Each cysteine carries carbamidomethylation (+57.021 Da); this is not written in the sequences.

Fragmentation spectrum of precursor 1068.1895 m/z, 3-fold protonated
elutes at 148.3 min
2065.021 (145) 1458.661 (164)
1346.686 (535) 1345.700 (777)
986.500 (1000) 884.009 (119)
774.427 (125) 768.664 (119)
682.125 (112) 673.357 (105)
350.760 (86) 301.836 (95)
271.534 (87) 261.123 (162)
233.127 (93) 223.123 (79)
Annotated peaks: 774.427 y6 | 986.500 y8 +PD | 1345.700 y11 +PYV | 673.357 y11(2+) | 2065.021 y17-H2O | 233.127 internal PY-CO | 261.123 internal PY
Best match: STTDILMETQEQFYGLPYVPDTAWQLR
Posterior probability: 60%
Observed mass: 3201.547 Da

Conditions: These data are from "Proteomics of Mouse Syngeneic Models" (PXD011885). Organism of origin: Mus musculus. The sample: strain: EMT6; tumor type: breast cancer; extract: membrane-enriched fraction. Digested with trypsin. The instrument was Q Exactive, and the fragmentation method was HCD.